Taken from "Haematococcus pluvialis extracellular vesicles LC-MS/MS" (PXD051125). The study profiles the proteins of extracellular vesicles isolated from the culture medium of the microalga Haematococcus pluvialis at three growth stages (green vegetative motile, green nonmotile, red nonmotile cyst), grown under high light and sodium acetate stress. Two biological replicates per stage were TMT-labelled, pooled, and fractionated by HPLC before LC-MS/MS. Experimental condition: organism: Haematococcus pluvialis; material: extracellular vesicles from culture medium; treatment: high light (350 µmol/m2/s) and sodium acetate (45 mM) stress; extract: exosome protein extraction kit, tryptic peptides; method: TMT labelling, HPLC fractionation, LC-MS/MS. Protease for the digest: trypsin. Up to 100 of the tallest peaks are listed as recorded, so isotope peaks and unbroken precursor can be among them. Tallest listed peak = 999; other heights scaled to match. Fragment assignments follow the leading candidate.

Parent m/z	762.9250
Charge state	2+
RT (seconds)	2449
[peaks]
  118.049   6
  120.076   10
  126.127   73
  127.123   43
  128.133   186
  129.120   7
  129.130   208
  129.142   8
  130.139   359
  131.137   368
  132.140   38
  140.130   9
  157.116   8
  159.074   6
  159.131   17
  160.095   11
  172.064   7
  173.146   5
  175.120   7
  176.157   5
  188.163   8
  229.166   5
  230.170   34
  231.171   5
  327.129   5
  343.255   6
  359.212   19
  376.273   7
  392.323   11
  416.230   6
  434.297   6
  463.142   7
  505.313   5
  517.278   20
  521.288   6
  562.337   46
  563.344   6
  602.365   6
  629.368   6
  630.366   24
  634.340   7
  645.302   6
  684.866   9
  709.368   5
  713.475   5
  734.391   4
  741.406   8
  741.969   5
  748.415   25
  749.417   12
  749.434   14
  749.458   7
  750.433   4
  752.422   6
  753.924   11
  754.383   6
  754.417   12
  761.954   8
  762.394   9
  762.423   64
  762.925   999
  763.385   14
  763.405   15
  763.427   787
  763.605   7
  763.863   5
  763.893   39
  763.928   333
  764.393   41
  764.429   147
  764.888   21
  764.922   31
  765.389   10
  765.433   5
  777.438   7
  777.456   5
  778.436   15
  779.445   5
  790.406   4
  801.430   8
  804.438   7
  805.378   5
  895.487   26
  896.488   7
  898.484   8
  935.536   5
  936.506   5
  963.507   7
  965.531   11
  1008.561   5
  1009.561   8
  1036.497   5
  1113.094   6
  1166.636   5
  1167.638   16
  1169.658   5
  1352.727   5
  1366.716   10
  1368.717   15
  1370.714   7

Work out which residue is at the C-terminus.
Lysine, symbol K.

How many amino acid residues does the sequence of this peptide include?
Peptide length = 9 residues.

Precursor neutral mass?
M = (m/z − 1.00728) × 2 = 1523.835 Da.

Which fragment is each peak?
762.925 prec 2+, 763.427 prec 2+ iso1, 131.137 reporter, 130.139 reporter, 129.130 reporter, 128.133 reporter, 126.127 reporter, 562.337 y3, 127.123 reporter, 132.140 reporter iso1, 230.170 cleaved tag, 895.487 y5, 748.415 y4, 630.366 b4, 517.278 b3, 359.212 b1, 749.434 a5, 749.417 y4 iso1, 754.417 prec-NH3 2+, 753.924 prec-H2O 2+, 129.142 reporter, 777.438 b5, 896.488 y5 iso1, 376.273 y1, 963.507 b6, 416.230 b2, 602.365 a4, 563.344 y3 iso1, 1008.561 y6, 231.171 cleaved tag iso1, 1166.636 y8, 505.313 y2, 750.433 a5 iso1

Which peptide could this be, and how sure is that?
1. (+229.16)-EGTIFWGEK(+229.16), 99%